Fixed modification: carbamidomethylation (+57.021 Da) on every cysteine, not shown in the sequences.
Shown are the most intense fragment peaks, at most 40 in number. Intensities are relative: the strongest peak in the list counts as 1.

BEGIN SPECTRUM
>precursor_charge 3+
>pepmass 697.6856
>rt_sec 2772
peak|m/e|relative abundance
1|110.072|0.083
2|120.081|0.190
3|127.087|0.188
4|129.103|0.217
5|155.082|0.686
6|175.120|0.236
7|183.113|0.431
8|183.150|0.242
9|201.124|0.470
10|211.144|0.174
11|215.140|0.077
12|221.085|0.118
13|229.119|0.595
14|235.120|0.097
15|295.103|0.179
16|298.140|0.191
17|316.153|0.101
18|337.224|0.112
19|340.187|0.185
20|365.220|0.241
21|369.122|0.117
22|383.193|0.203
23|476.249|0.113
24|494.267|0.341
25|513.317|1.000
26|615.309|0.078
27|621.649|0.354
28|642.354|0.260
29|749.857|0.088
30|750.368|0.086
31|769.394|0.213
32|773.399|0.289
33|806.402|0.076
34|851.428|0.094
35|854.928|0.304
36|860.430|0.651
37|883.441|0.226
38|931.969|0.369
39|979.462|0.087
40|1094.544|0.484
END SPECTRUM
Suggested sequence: LDPGPLEQFPHSMEPQLR
P(correct): 0.99
Competing matches: -
Modifications: none | Formula: C93H143N25O28S | Precursor error: +4.5 ppm | Explained intensity: 75% | From protein: mRNA turnover protein 4 homolog (MRTO4, Q9UKD2) | Residues: 137-154 | Stretches of unproven order: L1-D2, E7-P10, P15-L17
Labelled peaks:
175.120,y_1
513.317,y_4
642.354,y_5
773.399,y_6
860.430,y_7
749.857,y_12++
806.402,y_13++
854.928,y_14++
883.441,y_15++
931.969,y_16++
621.649,y_16+++
229.119,b_2
383.193,b_4
1094.544,b_10
201.124,a_2
127.087,int. PG-CO
155.082,int. PG
183.150,int. PL-CO
211.144,int. PL
235.120,int. PH
340.187,int. PLE
365.220,int. PGPL
110.072,imm H
120.081,imm F

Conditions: Organism of origin: Homo sapiens. The spectra were recorded with HCD fragmentation.